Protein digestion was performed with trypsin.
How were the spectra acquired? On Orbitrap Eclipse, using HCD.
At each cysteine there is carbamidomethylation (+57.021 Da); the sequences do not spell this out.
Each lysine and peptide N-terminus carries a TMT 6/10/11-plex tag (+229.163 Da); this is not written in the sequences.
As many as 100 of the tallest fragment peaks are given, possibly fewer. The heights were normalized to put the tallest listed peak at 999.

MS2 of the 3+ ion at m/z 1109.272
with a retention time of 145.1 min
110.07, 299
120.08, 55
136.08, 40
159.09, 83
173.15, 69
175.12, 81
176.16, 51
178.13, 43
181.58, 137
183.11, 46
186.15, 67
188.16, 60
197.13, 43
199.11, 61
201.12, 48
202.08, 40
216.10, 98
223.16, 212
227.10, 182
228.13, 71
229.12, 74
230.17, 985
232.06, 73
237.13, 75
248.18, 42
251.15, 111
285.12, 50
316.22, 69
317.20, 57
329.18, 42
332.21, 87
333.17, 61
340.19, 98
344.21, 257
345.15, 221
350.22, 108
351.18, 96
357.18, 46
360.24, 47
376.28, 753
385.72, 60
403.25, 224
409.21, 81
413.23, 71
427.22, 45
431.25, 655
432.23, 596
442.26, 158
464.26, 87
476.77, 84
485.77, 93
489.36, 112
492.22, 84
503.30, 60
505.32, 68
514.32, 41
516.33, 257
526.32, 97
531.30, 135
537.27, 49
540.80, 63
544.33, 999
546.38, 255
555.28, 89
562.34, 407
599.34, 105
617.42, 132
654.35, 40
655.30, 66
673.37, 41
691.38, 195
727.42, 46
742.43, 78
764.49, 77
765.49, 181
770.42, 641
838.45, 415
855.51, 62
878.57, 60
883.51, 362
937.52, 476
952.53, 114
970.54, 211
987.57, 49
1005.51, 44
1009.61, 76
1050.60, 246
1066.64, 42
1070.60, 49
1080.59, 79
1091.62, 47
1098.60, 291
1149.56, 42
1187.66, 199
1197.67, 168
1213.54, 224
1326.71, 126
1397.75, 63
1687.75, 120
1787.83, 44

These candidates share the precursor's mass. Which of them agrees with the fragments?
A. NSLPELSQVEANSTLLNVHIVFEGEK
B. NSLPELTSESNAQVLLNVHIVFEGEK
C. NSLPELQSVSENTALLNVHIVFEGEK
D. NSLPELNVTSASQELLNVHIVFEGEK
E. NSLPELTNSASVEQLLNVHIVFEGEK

A
Matching b and y ions: 18 for A, 13 for B, 15 for C, 14 for D and 14 for E.

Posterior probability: 0.99
Peaks accounted for: 110.07 Imm-H | 120.08 Imm-F | 183.11 SL-18 internal | 199.11 PE-28 internal | 201.12 SL internal | 202.08 NS internal | 216.10 SQ internal | 223.16 HI-28 internal | 227.10 PE internal | 228.13 QV internal | 229.12 VE internal | 230.17 tag ion | 237.13 VH internal | 251.15 HI internal | 316.22 a1 | 329.18 LSQ internal | 340.19 LPE internal | 344.21 b1 | 350.22 VHI internal | 351.18 NVH internal | 357.18 QVE internal | 376.28 y1 | 403.25 a2 | 413.23 b2-18 | 427.22 SLPE internal | 431.25 b2 | 464.26 LNVH internal | 505.32 y2 | 516.33 a3 | 526.32 b3-18 | 544.33 b3 | 555.28 PELSQ internal | 562.34 y3 | 654.35 PELSQV internal | 673.37 y4-18 | 691.38 y4 | 742.43 a5 | 770.42 b5 | 838.45 y5 | 855.51 a6 | 883.51 b6 | 937.52 y6 | 952.53 b7-18 | 970.54 b7 | 1050.60 y7 | 1070.60 a8 | 1080.59 b8-18 | 1098.60 b8 | 1187.66 y8 | 1197.67 b9 | 1326.71 b10 | 1397.75 b11